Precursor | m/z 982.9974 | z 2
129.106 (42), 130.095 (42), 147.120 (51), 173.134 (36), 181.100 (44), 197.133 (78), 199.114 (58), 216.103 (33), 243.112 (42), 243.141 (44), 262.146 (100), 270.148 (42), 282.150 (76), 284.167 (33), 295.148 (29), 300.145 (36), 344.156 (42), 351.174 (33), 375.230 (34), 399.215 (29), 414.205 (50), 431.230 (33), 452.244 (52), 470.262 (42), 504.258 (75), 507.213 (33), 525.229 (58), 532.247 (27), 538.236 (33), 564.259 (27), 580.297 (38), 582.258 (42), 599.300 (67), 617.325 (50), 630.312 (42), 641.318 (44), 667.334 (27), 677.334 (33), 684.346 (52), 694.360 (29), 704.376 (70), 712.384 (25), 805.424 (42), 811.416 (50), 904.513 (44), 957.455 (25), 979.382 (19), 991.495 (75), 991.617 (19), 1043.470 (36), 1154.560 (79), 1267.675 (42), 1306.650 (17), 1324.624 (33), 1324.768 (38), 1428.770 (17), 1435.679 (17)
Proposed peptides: {"VPTTNQGLYSVTSLEIDK": "99%"}
Modifications: none
Chemical formula: C86H141N21O31
Backbone bonds with an ion: 13 of 17
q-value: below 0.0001
Marked peaks: 262.146 y2, 1154.560 y10, 197.133 b2, 504.258 y4, 991.495 y9, 704.376 y6, 617.325 y5, 811.416 b8, 641.318 b6, 904.513 y8, 344.156 int. TNQ, 805.424 y7, 1267.675 y11, 1043.470 b10-H2O, 375.230 y3, 399.215 b4, 957.455 b9-NH3, 1306.650 y12-H2O, 1435.679 y13-NH3

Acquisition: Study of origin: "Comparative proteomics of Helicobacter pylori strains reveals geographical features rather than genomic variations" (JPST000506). Conditions of this sample: organism: Helicobacter pylori. Peptides were generated by digestion with trypsin.